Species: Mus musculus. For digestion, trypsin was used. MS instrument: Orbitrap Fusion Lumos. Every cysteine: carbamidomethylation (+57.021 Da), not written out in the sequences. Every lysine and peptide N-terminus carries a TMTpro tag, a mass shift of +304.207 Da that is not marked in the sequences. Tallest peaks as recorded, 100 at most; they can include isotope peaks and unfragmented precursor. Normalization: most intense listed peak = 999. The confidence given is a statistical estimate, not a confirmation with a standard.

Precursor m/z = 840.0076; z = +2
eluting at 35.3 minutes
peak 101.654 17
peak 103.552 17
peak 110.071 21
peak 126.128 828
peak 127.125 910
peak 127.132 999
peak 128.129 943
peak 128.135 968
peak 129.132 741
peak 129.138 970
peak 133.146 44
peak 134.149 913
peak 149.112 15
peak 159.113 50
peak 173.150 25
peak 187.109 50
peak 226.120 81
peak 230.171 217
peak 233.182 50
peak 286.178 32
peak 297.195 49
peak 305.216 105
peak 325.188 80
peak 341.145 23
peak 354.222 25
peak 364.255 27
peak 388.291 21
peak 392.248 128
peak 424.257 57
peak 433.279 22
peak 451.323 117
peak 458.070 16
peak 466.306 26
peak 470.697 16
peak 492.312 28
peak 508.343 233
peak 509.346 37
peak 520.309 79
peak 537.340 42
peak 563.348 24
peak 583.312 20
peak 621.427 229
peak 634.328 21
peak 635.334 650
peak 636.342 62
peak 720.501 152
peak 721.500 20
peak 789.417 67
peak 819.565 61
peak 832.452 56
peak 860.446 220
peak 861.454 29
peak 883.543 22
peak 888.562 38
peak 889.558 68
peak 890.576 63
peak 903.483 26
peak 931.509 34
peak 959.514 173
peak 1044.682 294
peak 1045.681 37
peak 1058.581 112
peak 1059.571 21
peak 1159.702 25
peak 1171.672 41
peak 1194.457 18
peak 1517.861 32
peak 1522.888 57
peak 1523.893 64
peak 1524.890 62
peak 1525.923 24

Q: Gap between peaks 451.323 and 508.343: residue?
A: Gap of 57.020 observed, consistent with residue mass 57.021 for glycine (G).

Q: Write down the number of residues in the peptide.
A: Peptide length = 11 residues.

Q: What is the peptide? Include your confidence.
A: SQDPGAVVLGK - 0.99

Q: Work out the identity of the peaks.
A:
* 126.13 = reporter
* 127.13 = reporter
* 127.13 = reporter
* 128.13 = reporter
* 128.14 = reporter
* 129.13 = reporter
* 129.14 = reporter
* 133.15 = reporter
* 134.15 = reporter
* 226.12 = int. PGA
* 305.22 = tag ion
* 325.19 = int. PGAV
* 341.15 = int. QDP
* 364.26 = a1
* 392.25 = b1
* 424.26 = int. PGAVV
* 451.32 = y1
* 492.31 = a2
* 508.34 = y2
* 509.35 = y2 isotope
* 520.31 = b2
* 537.34 = int. PGAVVL
* 621.43 = y3
* 635.33 = b3
* 636.34 = b3 isotope
* 720.50 = y4
* 721.50 = y4 isotope
* 789.42 = b5
* 819.57 = y5
* 832.45 = a6
* 860.45 = b6
* 861.45 = b6 isotope
* 959.51 = b7
* 1044.68 = y8
* 1045.68 = y8 isotope
* 1058.58 = b8
* 1159.70 = y9
* 1171.67 = b9

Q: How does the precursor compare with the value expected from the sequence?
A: Using the theoretical m/z of 840.0028, one obtains an error of +5.7 ppm.